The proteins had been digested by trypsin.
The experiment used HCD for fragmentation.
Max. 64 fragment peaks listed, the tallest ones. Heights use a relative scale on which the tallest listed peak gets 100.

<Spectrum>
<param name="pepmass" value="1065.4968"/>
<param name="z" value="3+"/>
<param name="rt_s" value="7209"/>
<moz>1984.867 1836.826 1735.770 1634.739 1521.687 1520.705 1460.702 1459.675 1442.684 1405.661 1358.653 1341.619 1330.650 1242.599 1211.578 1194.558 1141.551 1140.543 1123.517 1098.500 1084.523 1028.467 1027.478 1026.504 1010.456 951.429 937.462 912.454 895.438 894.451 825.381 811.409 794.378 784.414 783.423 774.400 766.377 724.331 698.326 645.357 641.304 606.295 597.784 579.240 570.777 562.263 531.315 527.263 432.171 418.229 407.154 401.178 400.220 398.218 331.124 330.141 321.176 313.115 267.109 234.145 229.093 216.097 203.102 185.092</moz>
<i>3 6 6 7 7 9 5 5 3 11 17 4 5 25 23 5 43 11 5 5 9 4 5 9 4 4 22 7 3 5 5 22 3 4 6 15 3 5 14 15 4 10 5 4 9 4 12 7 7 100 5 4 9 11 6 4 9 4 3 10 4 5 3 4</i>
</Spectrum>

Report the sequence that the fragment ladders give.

Precursor (3+) at m/z 1065.4968: neutral mass 3193.469 Da.

From the C-terminus, the y series, with water plus one proton (19.018) as its origin:
y2 234.145: +215.127 = a gap, perhaps K + S
y3 321.176: +87.031 = S
y4 418.229: +97.053 = P
y5 531.315: +113.086 = L/I
y6 645.357: +114.042 = N
y7 774.400: +129.043 = E
y8 937.462: +163.062 = Y
y9 1084.523: +147.061 = F
y10 1141.551: +57.028 = G
y11 1242.599: +101.048 = T
y12 1405.661: +163.062 = Y
y13 1520.705: +115.044 = D
y14 1634.739: +114.034 = N
y15 1735.770: +101.031 = T
y16 1836.826: +101.056 = T
Remaining mass between the last y ion and MH+: 1357.65 = a stretch that the mass alone does not identify

From a start of one proton (1.007), the b ions read from the N-terminal end:
b 398.218: +397.211 = a stretch that the mass alone does not identify
b 527.263: +129.045 = E
b 641.304: +114.041 = N
b 698.326: +57.022 = G
b 811.409: +113.083 = L/I
b 912.454: +101.045 = T
b 1026.504: +114.050 = N
b 1140.543: +114.039 = N
b 1211.578: +71.035 = A
b 1358.653: +147.075 = F

What the steps support is <gap 397.211>ENGLTNNAFTTNDYTGFYENLPS<gap 215.127>; they leave the rest open. Leu and Ile weigh the same, so both are written L.

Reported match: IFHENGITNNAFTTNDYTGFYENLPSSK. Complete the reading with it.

397.211 Da is IFH, whose residues add up to 397.211.
215.127 Da is SK, whose residues add up to 215.127.
The peptide's calculated mass is 3193.463 Da.

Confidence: very strong
Ions assigned: 185.09 int PS; 203.10 int TT; 216.10 int TN; 229.09 int NN; 234.15 y2; 267.11 int HE; 313.12 int TND-H2O; 321.18 y3; 330.14 int TNN; 331.12 int TND; 398.22 b3; 400.22 y4-H2O; 401.18 int TNNA; 407.15 int YEN; 418.23 y4; 432.17 int TTND; 527.26 b4; 531.32 y5; 562.26 b10-NH3²⁺; 570.78 b10²⁺; 597.78 b11-NH3²⁺; 606.30 b11²⁺; 641.30 b5; 645.36 y6; 698.33 b6; 774.40 y7; 794.38 b7-NH3; 811.41 b7; 894.45 b8-H2O; 895.44 b8-NH3; 912.45 b8; 937.46 y8; 1026.50 b9; 1084.52 y9; 1123.52 b10-NH3; 1140.54 b10; 1141.55 y10; 1194.56 b11-NH3; 1211.58 b11; 1242.60 y11; 1330.65 a12; 1341.62 b12-NH3; 1358.65 b12; 1405.66 y12; 1442.68 b13-NH3; 1520.71 y13; 1634.74 y14; 1735.77 y15; 1836.83 y16